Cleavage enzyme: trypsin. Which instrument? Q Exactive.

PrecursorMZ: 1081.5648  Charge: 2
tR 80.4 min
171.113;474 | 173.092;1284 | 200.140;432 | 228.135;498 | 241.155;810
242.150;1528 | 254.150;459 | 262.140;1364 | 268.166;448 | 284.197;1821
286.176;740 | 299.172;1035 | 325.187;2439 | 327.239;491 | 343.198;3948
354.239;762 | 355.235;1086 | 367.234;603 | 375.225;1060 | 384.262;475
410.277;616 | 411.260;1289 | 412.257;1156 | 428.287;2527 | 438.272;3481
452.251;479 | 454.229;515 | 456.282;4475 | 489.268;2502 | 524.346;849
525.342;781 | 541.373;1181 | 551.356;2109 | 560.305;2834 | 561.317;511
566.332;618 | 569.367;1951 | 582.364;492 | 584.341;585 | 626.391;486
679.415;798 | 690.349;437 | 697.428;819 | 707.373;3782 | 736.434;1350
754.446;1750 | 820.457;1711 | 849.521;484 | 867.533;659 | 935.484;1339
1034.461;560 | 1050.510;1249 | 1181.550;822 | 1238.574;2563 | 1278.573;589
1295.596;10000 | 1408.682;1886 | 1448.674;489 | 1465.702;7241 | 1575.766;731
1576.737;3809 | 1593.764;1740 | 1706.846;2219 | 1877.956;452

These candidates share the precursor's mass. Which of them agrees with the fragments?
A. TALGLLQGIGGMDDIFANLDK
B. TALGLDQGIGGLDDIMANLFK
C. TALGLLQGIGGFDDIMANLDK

Option A. The counts of b and y ions that match are 23 for A, 5 for B and 20 for C.

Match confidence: almost certain, 99%
Peak identities: {"y_2": 262.140, "y_3": 375.225, "y_4": 489.268, "y_5": 560.305, "y_6": 707.373, "y_7": 820.457, "y_8": 935.484, "y_9": 1050.510, "y_10": 1181.550, "y_11": 1238.574, "y_12": 1295.596, "y_13": 1408.682, "y_14": 1465.702, "y_15": 1593.764, "y_16": 1706.846, "b_2": 173.092, "b_3": 286.176, "b_4": 343.198, "b_5": 456.282, "b_6": 569.367, "b_7": 697.428, "b_8": 754.446, "b_9": 867.533, "y_6-NH3": 690.349, "y_12-NH3": 1278.573, "y_14-NH3": 1448.674, "y_15-NH3": 1576.737, "b_3-H2O": 268.166, "b_4-H2O": 325.187, "b_5-H2O": 438.272, "b_6-H2O": 551.356, "b_7-H2O": 679.415, "b_8-H2O": 736.434, "b_9-H2O": 849.521, "a_5": 428.287, "a_6": 541.373, "int LG": 171.113, "int NL-CO": 200.140, "int NL": 228.135, "int LQ": 242.150, "int LGL": 284.197, "int LQG": 299.172, "int LLQ": 355.235, "int GLLQ": 412.257, "y_5 iso1": 561.317}